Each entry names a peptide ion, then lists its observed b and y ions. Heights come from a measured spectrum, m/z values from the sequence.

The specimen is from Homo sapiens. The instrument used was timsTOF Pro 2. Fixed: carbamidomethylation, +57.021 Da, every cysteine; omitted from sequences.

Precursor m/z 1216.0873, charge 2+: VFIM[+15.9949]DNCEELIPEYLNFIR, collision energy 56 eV
435.271:7826 [y3] 549.314:6445 [y4]
662.398:4736 [y5] 825.462:7436 [y6]
954.504:4079 [y7] 1051.557:9999 [y8]
1164.641:2171 [y9]

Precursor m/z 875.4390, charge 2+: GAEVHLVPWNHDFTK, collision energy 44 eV
248.160:665 [y2] 258.108:1266 [b3]
357.177:1307 [b4] 395.229:817 [y3]
494.236:6777 [b5] 510.256:2007 [y4]
607.320:8193 [b6] 647.315:2206 [y5]
706.388:9252 [b7] 761.358:1919 [y6]
803.441:764 [b8] 947.437:1085 [y7]
989.520:525 [b9] 1044.490:9999 [y8]
1103.563:869 [b10] 1143.558:3208 [y9]
1240.622:455 [b11] 1256.642:986 [y10]
1355.649:548 [b12] 1393.701:467 [y11]

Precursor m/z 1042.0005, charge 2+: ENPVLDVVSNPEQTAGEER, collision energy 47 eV
244.093:9877 [b2] 440.214:7109 [b4]
490.226:7167 [y4] 553.298:6747 [b5]
561.263:3855 [y5] 662.310:6323 [y6]
668.325:9276 [b6] 767.393:4938 [b7]
790.369:3855 [y7] 866.462:9999 [b8]
953.494:4880 [b9] 1016.464:5722 [y9]
1067.537:4758 [b10] 1130.507:1265 [y10]
1217.539:5541 [y11] 1293.632:2590 [b12]
1316.608:3493 [y12] 1415.676:3132 [y13]
1530.703:4577 [y14] 1643.787:3916 [y15]

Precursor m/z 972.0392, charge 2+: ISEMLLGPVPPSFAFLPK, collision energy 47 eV
330.166:5580 [b3] 461.206:6376 [b4]
574.291:9638 [b5] 687.375:5580 [b6]
744.396:8983 [b7] 841.449:6230 [b8]
906.508:5654 [y8] 940.517:5942 [b9]
1003.561:9999 [y9] 1102.630:5073 [y10]
1199.682:6015 [y11] 1256.704:5654 [y12]
1369.788:4565 [y13]

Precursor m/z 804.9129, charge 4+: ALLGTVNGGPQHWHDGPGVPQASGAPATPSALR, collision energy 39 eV
358.208:4951 [y7++] 406.735:9755 [y8++]
514.280:4853 [y11++] 543.325:9320 [y5]
644.373:3300 [y6] 669.393:6406 [b7]
715.410:8105 [y7] 792.389:5244 [b15++]
812.462:9999 [y8] 820.900:3203 [b16++]
883.500:3689 [y9] 897.937:5048 [b18++]
940.521:3447 [y10] 947.471:4660 [b19++]
1008.547:3252 [b11] 1027.553:5048 [y11]
1036.519:4416 [y21++] 1060.027:6650 [b21++]
1098.590:2281 [y12] 1167.572:7328 [b24++]
1274.626:5097 [y26++] 1323.702:4416 [y14]
1583.771:1601 [b15]

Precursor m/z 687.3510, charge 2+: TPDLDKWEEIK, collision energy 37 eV
260.197:9999 [y2] 314.135:7026 [b3]
542.246:8759 [b5] 704.361:6035 [y5]
856.420:7851 [b7] 947.483:7353 [y7]
1060.567:6943 [y8] 1114.505:4462 [b9]
1175.594:6943 [y9] 1227.589:3305 [b10]
1272.647:744 [y10]

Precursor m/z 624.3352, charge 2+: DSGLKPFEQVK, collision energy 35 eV
260.088:4265 [b3] 374.240:2151 [y3]
501.267:2007 [b5] 503.282:1649 [y4]
650.351:1864 [y5] 745.388:4624 [b7]
747.404:9999 [y6] 874.430:1075 [b8]
875.499:825 [y7] 988.583:3979 [y8]
1002.489:1612 [b9] 1045.604:3620 [y9]
1101.557:1756 [b10]

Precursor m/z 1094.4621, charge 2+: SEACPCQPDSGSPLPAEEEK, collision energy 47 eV
288.119:5156 [b3] 405.198:4890 [y3]
448.150:7182 [b4] 534.241:4184 [y4]
545.202:5068 [b5] 605.278:3745 [y5]
702.330:9999 [y6] 705.233:4096 [b6]
815.415:441 [y7] 833.292:3259 [b7]
912.467:7226 [y8] 930.344:5156 [b8]
999.499:7138 [y9] 1045.371:2644 [b9]
1056.521:4758 [y10] 1143.553:969 [y11]
1276.457:1717 [b12] 1355.633:3613 [y13]
1486.594:1498 [b14]

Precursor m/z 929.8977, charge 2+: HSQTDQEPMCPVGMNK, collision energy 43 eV
353.157:9999 [b3] 449.218:5541 [y4]
569.231:6215 [b5] 645.339:8110 [y6]
697.290:6889 [b6] 805.370:6889 [y7]
826.333:4323 [b7] 923.385:9662 [b8]
1033.463:7904 [y9] 1054.426:4931 [b9]
1214.457:7431 [b10] 1290.564:6757 [y11]
1405.591:6078 [y12] 1506.639:4526 [y13]
1598.640:3039 [b14]

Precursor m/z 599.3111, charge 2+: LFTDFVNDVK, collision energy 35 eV
361.208:5663 [y3] 475.251:5209 [y4]
477.234:3156 [b4] 574.320:5590 [y5]
624.303:5781 [b5] 721.388:4677 [y6]
723.371:3383 [b6] 836.415:9999 [y7]
837.414:3916 [b7] 937.463:3498 [y8]
1084.531:2851 [y9]

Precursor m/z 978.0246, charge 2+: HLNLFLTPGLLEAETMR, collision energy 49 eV
365.193:8075 [b3] 407.207:5537 [y3]
478.277:4538 [b4] 625.346:7231 [b5]
738.430:7538 [b6] 839.477:9999 [b7]
849.413:5078 [y7] 936.530:2614 [b8]
1116.572:3691 [y10] 1217.620:6386 [y11]
1330.703:3308 [y12]

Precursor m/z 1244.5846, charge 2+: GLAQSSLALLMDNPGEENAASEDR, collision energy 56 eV
506.221:5190 [y4] 577.258:4101 [y5]
648.295:3781 [y6] 657.357:2949 [b7]
728.394:4936 [b8] 762.338:9999 [y7]
841.478:1474 [b9] 891.380:1474 [y8]
954.562:3525 [b10] 1077.444:2563 [y10]
1085.602:8783 [b11] 1174.497:641 [y11]
1200.629:1282 [b12] 1288.540:2500 [y12]
1314.672:4870 [b13] 1403.567:5703 [y13]

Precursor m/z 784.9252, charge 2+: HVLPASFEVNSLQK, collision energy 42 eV
350.219:7934 [b3] 388.255:6430 [y3]
475.287:4443 [y4] 518.309:8568 [b5]
589.330:2459 [y5] 605.341:7934 [b6]
688.399:4206 [y6] 752.409:5078 [b7]
817.441:3730 [y7] 881.452:6586 [b8]
980.520:9999 [b9] 1051.542:6982 [y9]
1181.595:4206 [b11] 1219.632:6904 [y11]
1332.716:1666 [y12] 1431.784:7699 [y13]

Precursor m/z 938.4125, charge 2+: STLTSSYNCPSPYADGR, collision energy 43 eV
302.171:9145 [b3] 347.167:8632 [y3]
490.251:7177 [b5] 678.321:4956 [y6]
740.346:4528 [b7] 862.405:4272 [y8]
1014.420:3845 [b9] 1022.436:9999 [y9]
1136.479:4187 [y10]